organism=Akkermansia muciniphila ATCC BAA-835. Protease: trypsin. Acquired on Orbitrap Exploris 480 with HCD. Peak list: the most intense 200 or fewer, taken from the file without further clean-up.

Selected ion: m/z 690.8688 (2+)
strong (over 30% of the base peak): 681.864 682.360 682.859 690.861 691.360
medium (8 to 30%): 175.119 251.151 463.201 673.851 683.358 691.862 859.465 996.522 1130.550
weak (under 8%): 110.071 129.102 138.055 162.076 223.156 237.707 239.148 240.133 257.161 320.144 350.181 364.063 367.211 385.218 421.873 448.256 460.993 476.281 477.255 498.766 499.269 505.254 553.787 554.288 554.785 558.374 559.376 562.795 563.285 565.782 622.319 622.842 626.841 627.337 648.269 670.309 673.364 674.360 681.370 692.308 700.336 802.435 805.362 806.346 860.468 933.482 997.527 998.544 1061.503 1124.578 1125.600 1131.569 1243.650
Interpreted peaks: 175.119: y1 +R | 558.374: y5 | 802.435: y7 +ED | 859.465: y8 +G | 996.522: y9 +H | 498.766: y9++ | 1124.578: y10 +Q | 562.795: y10++ | 626.841: y11++ +K | 257.161: b2 +QK | 385.218: b3 +Q | 553.787: y10-H2O++ | 554.288: y10-NH3++ | 239.148: b2-H2O | 240.133: b2-NH3 | 367.211: b3-H2O | 505.254: b4-NH3 | 805.362: b7-H2O | 806.346: b7-NH3 | 1061.503: b10-NH3 | 681.864: prec-H2O++ | 682.360: prec-NH3++ | 110.071: imm. H | 499.269: y9++ M+1 | 554.785: y10-NH3++ M+1 | 559.376: y5 M+1 | 627.337: y11++ M+1 | 682.859: prec-NH3++ M+1 | 683.358: prec-NH3++ M+2 | 860.468: y8 M+1 | 997.527: y9 M+1
Candidates, best first:
  QKQHGEDAAIKR, very strong
Modified residues: none; Elemental formula: C57H97N21O19; Calculated monoisotopic mass: 1379.7270 Da; Precursor mass error: -2.8 ppm; Matched intensity: 52%; Protein match: Glycosyl transferase family 2 (Amuc_1581, B2ULL4); Neutral mass: 1379.723 Da